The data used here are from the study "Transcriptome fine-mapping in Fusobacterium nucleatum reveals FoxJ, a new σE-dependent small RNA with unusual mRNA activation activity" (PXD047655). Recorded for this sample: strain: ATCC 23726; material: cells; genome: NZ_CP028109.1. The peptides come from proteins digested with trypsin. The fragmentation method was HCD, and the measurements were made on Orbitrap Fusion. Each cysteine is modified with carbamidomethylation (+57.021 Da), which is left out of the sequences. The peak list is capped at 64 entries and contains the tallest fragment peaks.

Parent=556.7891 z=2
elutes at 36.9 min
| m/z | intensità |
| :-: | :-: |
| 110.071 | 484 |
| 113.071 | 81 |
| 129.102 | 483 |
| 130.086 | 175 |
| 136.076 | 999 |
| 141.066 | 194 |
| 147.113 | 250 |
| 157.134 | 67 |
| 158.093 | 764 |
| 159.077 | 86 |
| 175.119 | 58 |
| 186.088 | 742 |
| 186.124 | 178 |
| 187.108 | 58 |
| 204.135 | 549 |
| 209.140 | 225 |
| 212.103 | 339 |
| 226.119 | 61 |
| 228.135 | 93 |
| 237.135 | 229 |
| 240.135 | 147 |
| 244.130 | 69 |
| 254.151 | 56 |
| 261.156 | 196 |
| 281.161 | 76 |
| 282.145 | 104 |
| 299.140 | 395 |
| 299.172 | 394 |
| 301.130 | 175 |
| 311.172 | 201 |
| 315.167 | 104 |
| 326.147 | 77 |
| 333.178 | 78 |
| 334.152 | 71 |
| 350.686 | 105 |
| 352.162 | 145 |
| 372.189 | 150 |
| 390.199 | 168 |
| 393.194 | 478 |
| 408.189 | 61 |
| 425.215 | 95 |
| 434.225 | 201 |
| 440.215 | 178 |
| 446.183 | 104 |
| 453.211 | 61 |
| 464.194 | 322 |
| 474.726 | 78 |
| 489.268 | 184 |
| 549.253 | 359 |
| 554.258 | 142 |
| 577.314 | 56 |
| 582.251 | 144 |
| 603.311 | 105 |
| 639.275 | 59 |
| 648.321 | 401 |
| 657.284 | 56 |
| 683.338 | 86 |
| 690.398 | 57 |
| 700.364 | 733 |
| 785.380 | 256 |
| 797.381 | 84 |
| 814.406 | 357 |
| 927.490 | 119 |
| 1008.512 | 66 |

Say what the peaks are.
m/z 129.102: y1-H2O
m/z 130.086: y1-NH3
m/z 147.113: y1
m/z 158.093: a2
m/z 186.088: b2
m/z 244.130: y2-NH3
m/z 261.156: y2
m/z 281.161: b3-H2O
m/z 282.145: b3-NH3
m/z 299.172: b3
m/z 311.172: int(PNV)
m/z 326.147: int(NPN)
m/z 350.686: y6²⁺
m/z 372.189: y3-H2O
m/z 390.199: y3
m/z 425.215: int(NPNV)
m/z 440.215: int(PNVE)
m/z 489.268: y4
m/z 554.258: int(PNVEN)
m/z 603.311: y5
m/z 683.338: y6-NH3
m/z 700.364: y6
m/z 797.381: y7-NH3
m/z 814.406: y7
m/z 927.490: y8

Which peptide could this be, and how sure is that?
NAINPNVENK
Probability correct: 0.99

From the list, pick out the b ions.
b2 and b3.